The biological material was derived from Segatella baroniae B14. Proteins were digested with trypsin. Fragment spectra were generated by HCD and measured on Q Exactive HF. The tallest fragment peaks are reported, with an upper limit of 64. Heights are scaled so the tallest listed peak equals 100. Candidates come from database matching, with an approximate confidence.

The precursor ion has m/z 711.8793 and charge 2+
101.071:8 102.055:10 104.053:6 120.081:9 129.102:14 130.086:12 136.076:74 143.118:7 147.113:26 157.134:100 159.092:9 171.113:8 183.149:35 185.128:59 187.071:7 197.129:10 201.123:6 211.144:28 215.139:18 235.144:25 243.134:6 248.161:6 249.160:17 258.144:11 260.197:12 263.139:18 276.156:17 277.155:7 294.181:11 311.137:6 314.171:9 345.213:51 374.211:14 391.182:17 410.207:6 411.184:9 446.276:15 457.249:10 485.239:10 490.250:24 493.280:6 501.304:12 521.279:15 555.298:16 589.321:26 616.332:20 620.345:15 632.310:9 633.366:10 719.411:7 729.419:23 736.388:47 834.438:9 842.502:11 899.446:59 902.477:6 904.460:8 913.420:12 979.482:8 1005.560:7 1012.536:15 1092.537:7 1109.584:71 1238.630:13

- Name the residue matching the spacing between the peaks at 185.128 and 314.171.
  The spacing comes out at 129.043. That corresponds to glutamate (E), residue mass 129.043.

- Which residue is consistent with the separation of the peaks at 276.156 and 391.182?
  Subtraction gives 115.026, which matches the residue mass of aspartate (D) (115.027).

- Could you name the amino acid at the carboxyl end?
  The residue is lysine (K).

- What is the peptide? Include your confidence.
  AIEPLYFVVDEK
Confidence in the match: secure, 99%

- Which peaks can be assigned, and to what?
  102.055: imm(E)
120.081: imm(F)
129.102: y1-18
130.086: y1-17
136.076: imm(Y)
147.113: y1
157.134: a2
183.149: int PL-28
185.128: b2
211.144: int PL
215.139: int IE-28
243.134: int IE
249.160: int LY-28
258.144: y2-18
276.156: y2
277.155: int LY
311.137: int YF
314.171: b3
391.182: y3
410.207: int YFV
490.250: y4
521.279: int PLYF
555.298: y9^2
589.321: y5
620.345: int PLYFV
719.411: int PLYFVV
736.388: y6
834.438: b7
899.446: y7
1012.536: y8
1109.584: y9
1238.630: y10

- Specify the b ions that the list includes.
  b2, b3 and b7.

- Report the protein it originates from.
  Protein translocase subunit SecA (secA, D8DT73), residues 420 to 431.